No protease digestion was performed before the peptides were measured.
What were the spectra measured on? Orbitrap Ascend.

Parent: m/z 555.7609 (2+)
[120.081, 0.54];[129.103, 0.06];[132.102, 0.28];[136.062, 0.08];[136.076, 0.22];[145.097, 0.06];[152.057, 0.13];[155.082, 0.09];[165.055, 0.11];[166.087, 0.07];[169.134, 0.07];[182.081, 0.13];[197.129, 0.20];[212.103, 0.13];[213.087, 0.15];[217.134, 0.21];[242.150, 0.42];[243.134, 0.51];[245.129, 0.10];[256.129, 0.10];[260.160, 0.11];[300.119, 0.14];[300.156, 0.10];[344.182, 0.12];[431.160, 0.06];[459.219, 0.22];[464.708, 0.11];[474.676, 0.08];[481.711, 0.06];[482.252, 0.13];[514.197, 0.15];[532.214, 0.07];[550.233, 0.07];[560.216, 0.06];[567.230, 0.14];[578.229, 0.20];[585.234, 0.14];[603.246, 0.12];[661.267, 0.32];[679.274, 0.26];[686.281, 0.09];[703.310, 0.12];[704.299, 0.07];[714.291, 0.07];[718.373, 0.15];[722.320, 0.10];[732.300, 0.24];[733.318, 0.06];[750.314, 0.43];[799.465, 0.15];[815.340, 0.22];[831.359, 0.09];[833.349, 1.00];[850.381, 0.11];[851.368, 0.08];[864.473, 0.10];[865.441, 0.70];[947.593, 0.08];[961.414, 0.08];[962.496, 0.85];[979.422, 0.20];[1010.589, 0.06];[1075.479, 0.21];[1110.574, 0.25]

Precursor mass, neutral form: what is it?
A neutral mass of 1109.507 Da follows from (m/z − 1.00728) × 2.

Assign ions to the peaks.
132.10	y1+
260.16	y2+
245.13	b2+
578.23	b5+
679.27	b6+
750.31	b7+
851.37	b8+
979.42	b9+
242.15	y2-H2O+
243.13	y2-NH3+
344.18	y3-NH3+
560.22	b5-H2O+
661.27	b6-H2O+
732.30	b7-H2O+
833.35	b8-H2O+
961.41	b9-H2O+
217.13	a2+
550.23	a5+
722.32	a7+
213.09	internal-PD
300.12	internal-PDS
431.16	internal-PDSM
603.25	internal-PDSMTA
120.08	F immonium

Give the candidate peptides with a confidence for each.
FPDSMTATQL [fairly confident, 95%] or PFDSMTATQL [doubtful, 5%]
Two adjacent residues could be the other way round.

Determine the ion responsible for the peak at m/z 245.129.
m/z 245.129 is due to b2+, that is, the first 2 residues (FP), charge 1+.